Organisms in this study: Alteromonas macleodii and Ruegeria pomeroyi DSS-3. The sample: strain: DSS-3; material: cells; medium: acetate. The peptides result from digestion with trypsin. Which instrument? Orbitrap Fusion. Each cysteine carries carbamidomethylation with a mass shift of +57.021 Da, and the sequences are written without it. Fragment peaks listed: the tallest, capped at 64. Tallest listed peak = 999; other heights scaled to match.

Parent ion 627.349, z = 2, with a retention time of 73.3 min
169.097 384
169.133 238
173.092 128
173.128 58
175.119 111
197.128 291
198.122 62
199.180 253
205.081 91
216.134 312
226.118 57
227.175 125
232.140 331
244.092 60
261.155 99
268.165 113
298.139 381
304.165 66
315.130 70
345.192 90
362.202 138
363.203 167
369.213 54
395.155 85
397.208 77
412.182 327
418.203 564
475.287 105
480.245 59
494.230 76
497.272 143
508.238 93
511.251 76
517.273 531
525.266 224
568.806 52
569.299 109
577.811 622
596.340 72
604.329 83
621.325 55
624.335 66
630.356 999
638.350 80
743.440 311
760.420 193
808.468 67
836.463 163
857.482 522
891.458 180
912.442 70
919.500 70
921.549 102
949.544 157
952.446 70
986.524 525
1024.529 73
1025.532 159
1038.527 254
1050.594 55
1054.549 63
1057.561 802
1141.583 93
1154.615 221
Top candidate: VPAENILVGEGR
Estimated probability: 90%
Mods: none | Formula: C54H92N16O18 | Cleavages seen: 10 of 11 | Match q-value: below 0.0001 | Organism: Ruegeria pomeroyi | Stretches of unproven order: G9-E10
Fragment ions: 630.356 y6+ | 1057.561 y10+ | 577.811 y11++ | 418.203 y4+ | 517.273 y5+ | 986.524 y9+ | 857.482 y8+ | 169.097 PA internal | 298.139 PAE internal | 232.140 y2+ | 412.182 PAEN internal | 743.440 y7+ | 197.128 b2+ | 199.180 IL-CO internal | 169.133 a2+ | 525.266 PAENI internal | 1154.615 y11+ | 227.175 IL internal | 268.165 b3+ | 175.119 y1+ | 569.299 y11-NH3++ | 638.350 PAENIL internal | 397.208 b4+ | 511.251 b5+ | 596.340 a6+ | 315.130 AEN internal | 624.335 b6+ | 244.092 EN internal | 369.213 a4+ | 568.806 y11-H2O++
Looks chimeric with: ISGDRPPLLTAD (2+, m/z 627.84): 205.081 y2+ | 836.463 b8+ | 949.544 b9+ | 1050.594 b10+ | 1054.549 y10+ | 1141.583 y11+